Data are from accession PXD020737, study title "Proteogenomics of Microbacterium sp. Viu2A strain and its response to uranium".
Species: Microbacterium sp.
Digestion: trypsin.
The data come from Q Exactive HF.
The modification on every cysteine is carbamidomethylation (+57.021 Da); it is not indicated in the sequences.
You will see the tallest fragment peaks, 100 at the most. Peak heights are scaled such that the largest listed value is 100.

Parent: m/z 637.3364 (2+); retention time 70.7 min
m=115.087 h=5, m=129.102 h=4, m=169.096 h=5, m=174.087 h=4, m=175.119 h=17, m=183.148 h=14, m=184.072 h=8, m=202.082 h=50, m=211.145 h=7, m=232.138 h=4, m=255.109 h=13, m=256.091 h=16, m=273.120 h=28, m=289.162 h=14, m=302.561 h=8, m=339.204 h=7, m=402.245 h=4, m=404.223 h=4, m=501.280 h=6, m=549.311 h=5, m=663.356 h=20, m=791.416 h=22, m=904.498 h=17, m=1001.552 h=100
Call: NSAPLQNFIGGR
Certainty: 0.99
Formula: C55H88N18O17 | Precursor error: +0.6 ppm | Cleavages seen: 10 of 11 | Observed mass: 1272.658 Da | Residues whose order the peaks leave open: N1-S2
Peaks accounted for: y1 = 175.119 | y2 = 232.138 | y3 = 289.162 | y4 = 402.245 | y5 = 549.311 | y6 = 663.356 | y7 = 791.416 | y8 = 904.498 | y9 = 1001.552 | y9^2 = 501.280 | b2 = 202.082 | b3 = 273.120 | b2-H2O = 184.072 | b3-H2O = 255.109 | b3-NH3 = 256.091 | a2 = 174.087 | internal-AP = 169.096 | internal-PL-CO = 183.148 | internal-PL = 211.145 | internal-PLQ = 339.204